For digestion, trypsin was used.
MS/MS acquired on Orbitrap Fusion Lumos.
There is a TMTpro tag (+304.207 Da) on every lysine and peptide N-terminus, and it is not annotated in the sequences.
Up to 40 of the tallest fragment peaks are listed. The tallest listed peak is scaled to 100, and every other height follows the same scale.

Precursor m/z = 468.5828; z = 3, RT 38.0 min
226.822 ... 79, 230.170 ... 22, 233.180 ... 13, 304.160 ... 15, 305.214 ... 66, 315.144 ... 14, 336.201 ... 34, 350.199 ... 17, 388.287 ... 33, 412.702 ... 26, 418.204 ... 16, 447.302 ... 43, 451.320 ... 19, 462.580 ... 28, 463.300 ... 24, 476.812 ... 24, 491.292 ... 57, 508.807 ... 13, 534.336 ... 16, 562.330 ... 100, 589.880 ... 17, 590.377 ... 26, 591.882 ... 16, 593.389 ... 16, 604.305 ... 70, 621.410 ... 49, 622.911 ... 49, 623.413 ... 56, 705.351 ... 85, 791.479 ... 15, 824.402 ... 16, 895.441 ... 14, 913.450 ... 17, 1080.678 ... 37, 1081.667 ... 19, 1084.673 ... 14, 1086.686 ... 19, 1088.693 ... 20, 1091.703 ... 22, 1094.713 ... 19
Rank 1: WAHTSVQDR
Certainty: 99%
Competing matches: none found
Modified residues: only the fixed ones
Chemical formula: C55[13C]7H95N17[15N]2O18
Precursor mass error: -0.9 ppm
Explained intensity: 44%
Backbone bonds with an ion: 5 of 8
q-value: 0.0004
Order not shown by the fragments: S5-V6, Q7-R9
Assigned peaks:
226.822 ... 79 = n/a, 230.170 ... 22 = n/a, 233.180 ... 13 = n/a, 304.160 ... 15 = n/a, 305.214 ... 66 = whole tag, 315.144 ... 14 = n/a, 336.201 ... 34 = n/a, 350.199 ... 17 = b3^2+, 388.287 ... 33 = n/a, 412.702 ... 26 = y7-18^2+, 418.204 ... 16 = y3, 447.302 ... 43 = n/a, 451.320 ... 19 = n/a, 462.580 ... 28 = precursor-18^3+, 463.300 ... 24 = a1, 476.812 ... 24 = n/a, 491.292 ... 57 = b1, 508.807 ... 13 = n/a, 534.336 ... 16 = a2, 562.330 ... 100 = b2, 589.880 ... 17 = n/a, 590.377 ... 26 = n/a, 591.882 ... 16 = n/a, 593.389 ... 16 = n/a, 604.305 ... 70 = y5, 621.410 ... 49 = n/a, 622.911 ... 49 = n/a, 623.413 ... 56 = n/a, 705.351 ... 85 = y6, 791.479 ... 15 = n/a, 824.402 ... 16 = y7-18, 895.441 ... 14 = y8-18, 913.450 ... 17 = y8, 1080.678 ... 37 = n/a, 1081.667 ... 19 = n/a, 1084.673 ... 14 = n/a, 1086.686 ... 19 = n/a, 1088.693 ... 20 = n/a, 1091.703 ... 22 = n/a, 1094.713 ... 19 = n/a